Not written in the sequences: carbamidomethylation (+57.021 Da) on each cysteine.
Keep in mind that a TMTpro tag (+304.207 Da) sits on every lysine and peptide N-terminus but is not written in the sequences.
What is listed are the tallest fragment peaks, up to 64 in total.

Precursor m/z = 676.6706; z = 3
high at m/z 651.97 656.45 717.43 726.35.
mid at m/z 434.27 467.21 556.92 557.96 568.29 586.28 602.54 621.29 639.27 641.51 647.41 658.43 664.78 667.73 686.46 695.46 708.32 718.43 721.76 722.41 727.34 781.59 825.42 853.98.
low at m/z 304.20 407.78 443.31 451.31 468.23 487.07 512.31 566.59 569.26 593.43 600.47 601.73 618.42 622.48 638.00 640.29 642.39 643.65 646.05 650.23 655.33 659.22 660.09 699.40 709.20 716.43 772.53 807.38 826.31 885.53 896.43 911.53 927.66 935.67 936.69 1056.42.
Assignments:
304.20 → y2
434.27 → b1
467.21 → y3
468.23 → y3+i
568.29 → y4
569.26 → y4+i
593.43 → b9-H2O²⁺
602.54 → b9²⁺
618.42 → b3
621.29 → y5-H2O
622.48 → y5-H2O+i
639.27 → y5
640.29 → y5+i
651.97 → b10²⁺
656.45 → y12²⁺
686.46 → b11-H2O²⁺
695.46 → b11²⁺
699.40 → b4-H2O
708.32 → y6-H2O
709.20 → y6-H2O+i
717.43 → b4
718.43 → b4+i
726.35 → y6
727.34 → y6+i
772.53 → b13-H2O²⁺
781.59 → b13²⁺
807.38 → y7-H2O
825.42 → y7
826.31 → y7+i
853.98 → b14-H2O²⁺
885.53 → b6
896.43 → y8
927.66 → b15²⁺
1056.42 → y9
Best candidate: EPSVPASCAVSATYER - almost certain, 99%
Molecular formula: C80[13C]7H139N21[15N]2O30S
Calculated mass: 2026.9954 Da
Explained intensity: 72%
Cleavages seen: 13 of 15
Source protein: La-related protein 4B (LARP4B, Q92615)
Organism: Homo sapiens

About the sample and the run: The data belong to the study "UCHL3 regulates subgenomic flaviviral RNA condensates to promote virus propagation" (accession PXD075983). Derived from Homo sapiens. Recorded for this sample: strain: HEK293; material: streptavidin pulldown of cell lysate; extract: biotinylated proteins (BASU proximity labelling, streptavidin enrichment); mixed conditions: ZIKV sfRNA-BoxB or control RNA motif, Zika virus or mock infection. The digesting enzyme was trypsin. Acquisition details: instrument Q Exactive HF, fragmentation CID. Expect fragment mass errors of up to 0.5 m/z.